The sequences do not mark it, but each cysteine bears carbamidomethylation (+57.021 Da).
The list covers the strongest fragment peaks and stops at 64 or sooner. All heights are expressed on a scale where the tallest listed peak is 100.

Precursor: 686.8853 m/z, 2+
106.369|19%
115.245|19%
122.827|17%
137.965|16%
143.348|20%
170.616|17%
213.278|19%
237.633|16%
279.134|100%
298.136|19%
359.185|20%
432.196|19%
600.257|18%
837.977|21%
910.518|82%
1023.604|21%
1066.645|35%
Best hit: AMRLPIIDIAPY, 80%
Neutral mass: 1371.756 Da
Ions assigned: 279.13: y2 | 359.19: b3 | 910.52: b8 | 1023.60: b9

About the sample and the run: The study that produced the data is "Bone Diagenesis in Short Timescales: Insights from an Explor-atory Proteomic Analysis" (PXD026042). The sample was taken from Rattus rattus. Sample conditions: material: limb bone; extract: acid-insoluble guanidine hydrochloride extract. Proteolysis: trypsin. For these measurements the instrument was Q Exactive HF.